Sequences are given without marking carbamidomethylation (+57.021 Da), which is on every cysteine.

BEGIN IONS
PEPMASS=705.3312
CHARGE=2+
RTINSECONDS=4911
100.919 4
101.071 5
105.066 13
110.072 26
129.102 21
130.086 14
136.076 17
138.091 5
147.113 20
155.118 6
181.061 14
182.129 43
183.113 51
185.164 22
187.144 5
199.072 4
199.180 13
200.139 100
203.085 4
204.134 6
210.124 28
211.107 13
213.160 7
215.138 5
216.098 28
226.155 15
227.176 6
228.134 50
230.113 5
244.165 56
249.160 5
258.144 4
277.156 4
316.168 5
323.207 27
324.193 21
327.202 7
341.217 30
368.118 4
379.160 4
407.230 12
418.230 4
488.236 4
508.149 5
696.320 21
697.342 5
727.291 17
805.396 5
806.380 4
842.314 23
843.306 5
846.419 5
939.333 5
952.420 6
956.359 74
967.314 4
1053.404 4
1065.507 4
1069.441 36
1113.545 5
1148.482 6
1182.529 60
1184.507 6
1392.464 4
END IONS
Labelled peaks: 101.071 is a1; 129.102 is y1-H2O; 130.086 is y1-NH3; 136.076 is Y immonium; 147.113 is y1; 185.164 is int(VL-CO); 199.180 is int(LL-CO); 200.139 is a2; 210.124 is b2-H2O; 211.107 is b2-NH3; 213.160 is int(VL); 226.155 is y2-H2O; 227.176 is int(LL); 228.134 is b2; 244.165 is y2; 323.207 is b3-H2O; 324.193 is b3-NH3; 341.217 is b3; 407.230 is y3; 696.320 is prec-H2O 2+; 727.291 is y5; 842.314 is y6; 939.333 is y7-NH3; 956.359 is y7; 1069.441 is y8; 1148.482 is b9-H2O; 1182.529 is y9
Peptide: QVLLNDCCYPK
Chance of being right: 99%
Alternatives: n/a
PTMs: only the fixed ones
Formula: C60H96N16O19S2
Observed mass: 1408.648 Da
Order not fixed by the main ion series: Q1-V2

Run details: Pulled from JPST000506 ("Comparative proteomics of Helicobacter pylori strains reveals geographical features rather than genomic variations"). Experimental condition: organism: Helicobacter pylori. Digestion: trypsin.